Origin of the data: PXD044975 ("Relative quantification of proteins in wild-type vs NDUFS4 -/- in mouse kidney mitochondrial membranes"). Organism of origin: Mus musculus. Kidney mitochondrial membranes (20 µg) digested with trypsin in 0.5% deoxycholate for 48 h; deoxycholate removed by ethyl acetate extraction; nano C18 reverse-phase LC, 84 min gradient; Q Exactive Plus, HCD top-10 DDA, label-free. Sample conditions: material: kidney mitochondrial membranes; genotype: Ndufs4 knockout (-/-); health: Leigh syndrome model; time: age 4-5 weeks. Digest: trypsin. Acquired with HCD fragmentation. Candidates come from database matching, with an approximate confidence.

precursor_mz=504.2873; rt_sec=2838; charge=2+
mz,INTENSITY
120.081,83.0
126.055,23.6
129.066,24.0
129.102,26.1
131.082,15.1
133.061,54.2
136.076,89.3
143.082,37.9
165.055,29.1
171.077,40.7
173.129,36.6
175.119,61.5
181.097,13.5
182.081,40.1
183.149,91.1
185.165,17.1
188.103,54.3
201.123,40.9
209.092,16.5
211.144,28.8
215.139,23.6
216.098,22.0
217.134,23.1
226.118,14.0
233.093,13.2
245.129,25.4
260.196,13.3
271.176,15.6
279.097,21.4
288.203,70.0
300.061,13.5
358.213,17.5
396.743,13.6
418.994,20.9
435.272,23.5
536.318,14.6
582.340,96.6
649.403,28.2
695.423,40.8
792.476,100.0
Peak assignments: 175.119 y1 +R, 288.203 y2 +I, 435.272 y3 +F, 582.340 y4 +F, 695.423 y5 +I, 792.476 y6 +P, 396.743 y6 2+, 216.098 b2 +NT, 271.176 y2-NH3, 188.103 a2, 183.149 internal-PI-CO, 211.144 internal-PI, 358.213 internal-PIF, 120.081 imm. F
Putative peptide: NTPIFFIR
ID confidence: firm, 99%
Other possibilities: none found
Mods: none | Elemental formula: C49H74N12O11 | Theoretical neutral mass: 1006.5600 Da | Precursor mass error: +0.0 ppm | Explained intensity: 50% | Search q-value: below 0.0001 | Neutral mass: 1006.560 Da | Residues the ladder does not order: N1-T2